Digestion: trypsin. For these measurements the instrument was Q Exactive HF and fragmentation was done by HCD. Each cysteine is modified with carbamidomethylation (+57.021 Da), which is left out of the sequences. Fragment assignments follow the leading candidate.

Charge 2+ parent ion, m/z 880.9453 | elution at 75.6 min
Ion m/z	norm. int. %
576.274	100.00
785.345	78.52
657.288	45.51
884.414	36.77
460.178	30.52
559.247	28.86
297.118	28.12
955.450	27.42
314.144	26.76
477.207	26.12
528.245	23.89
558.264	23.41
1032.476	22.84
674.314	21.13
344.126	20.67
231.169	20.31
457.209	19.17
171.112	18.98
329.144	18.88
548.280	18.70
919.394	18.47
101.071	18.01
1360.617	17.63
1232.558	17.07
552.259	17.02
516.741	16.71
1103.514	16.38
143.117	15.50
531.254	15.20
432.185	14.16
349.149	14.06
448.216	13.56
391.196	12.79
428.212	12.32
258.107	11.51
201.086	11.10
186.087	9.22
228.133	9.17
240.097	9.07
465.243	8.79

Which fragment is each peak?
576.274 is b5, 657.288 is PMDIAE internal, 460.178 is b4-NH3, 559.247 is b5-NH3, 297.118 is b3-NH3, 314.144 is b3, 477.207 is b4, 528.245 is PMDIA internal, 558.264 is b5-H2O, 1032.476 is b9, 344.126 is PMD internal, 231.169 is y2, 457.209 is PMDI internal, 171.112 is VA internal, 329.144 is AEQ internal, 548.280 is a5, 919.394 is b8, 101.071 is a1, 1360.617 is b12, 1232.558 is b11, 1103.514 is b10, 143.117 is VA-CO internal, 349.149 is GQY internal, 448.216 is GQYV internal, 391.196 is QYV internal, 428.212 is AEQV internal, 258.107 is EQ internal, 201.086 is AE internal, 186.087 is b2, 228.133 is QV internal, 240.097 is EQ-H2O internal

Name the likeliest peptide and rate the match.
QGQYVPMDIAEQVAVI
Estimated probability: 99%
Also possible: nothing close